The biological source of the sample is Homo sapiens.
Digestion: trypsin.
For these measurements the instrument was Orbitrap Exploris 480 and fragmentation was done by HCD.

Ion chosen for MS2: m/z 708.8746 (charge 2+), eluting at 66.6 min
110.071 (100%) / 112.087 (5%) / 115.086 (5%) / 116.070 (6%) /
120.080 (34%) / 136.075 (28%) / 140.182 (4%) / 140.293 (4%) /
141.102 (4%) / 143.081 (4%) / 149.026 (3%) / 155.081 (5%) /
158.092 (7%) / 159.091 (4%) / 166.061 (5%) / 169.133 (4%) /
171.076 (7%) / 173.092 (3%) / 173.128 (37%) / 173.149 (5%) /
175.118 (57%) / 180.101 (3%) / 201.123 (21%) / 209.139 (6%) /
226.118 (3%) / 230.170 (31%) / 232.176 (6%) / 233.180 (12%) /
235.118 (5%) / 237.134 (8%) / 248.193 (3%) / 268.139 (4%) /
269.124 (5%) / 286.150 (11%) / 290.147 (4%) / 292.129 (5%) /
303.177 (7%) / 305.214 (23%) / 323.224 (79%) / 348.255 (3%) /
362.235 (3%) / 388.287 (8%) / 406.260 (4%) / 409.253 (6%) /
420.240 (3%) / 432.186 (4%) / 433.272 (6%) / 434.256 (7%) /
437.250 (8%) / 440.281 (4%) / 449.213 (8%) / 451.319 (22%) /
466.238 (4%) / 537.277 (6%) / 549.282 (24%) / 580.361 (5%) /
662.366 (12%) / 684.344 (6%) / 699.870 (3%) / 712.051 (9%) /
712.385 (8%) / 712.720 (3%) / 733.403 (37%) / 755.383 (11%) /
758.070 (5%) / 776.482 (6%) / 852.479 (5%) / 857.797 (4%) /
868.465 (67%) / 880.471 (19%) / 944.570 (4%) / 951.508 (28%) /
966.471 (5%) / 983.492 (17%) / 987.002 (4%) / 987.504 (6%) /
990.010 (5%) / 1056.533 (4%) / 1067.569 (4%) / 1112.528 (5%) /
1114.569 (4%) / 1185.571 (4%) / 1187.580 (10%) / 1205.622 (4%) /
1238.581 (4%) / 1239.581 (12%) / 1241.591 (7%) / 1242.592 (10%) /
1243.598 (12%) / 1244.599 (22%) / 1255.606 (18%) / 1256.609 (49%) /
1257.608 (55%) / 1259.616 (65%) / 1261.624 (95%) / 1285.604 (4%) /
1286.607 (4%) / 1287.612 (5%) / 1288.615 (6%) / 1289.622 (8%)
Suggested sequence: (tmtpro)-Q(deam)DIAFAYQR (secure)
Modified residues: a TMTpro tag on the N-terminus and deamidation on Q1; Bonds covered: 8 of 8; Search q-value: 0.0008; Protein: Annexin A2 (ANXA2, P07355); Residues: 69-77; Organism: Homo sapiens; Observed mass: 1415.735 Da; Residues whose order the peaks leave open: none
Fragment annotation: y1 at 175.118; y2 at 303.177; y3 at 466.238; y4 at 537.277; y5 at 684.344; y6 at 755.383; y7 at 868.465; y8 at 983.492; b1 at 434.256; b2 at 549.282; b3 at 662.366; b4 at 733.403; b5 at 880.471; b6 at 951.508; b7 at 1114.569; y1-NH3 at 158.092; y2-NH3 at 286.150; y3-NH3 at 449.213; y8-NH3 at 966.471; a1 at 406.260; a5 at 852.479; precursor-H2O 2+ at 699.870; AFA internal at 290.147; immonium R-NH3 at 112.087; immonium F at 120.080; immonium Y at 136.075; intact tag at 305.214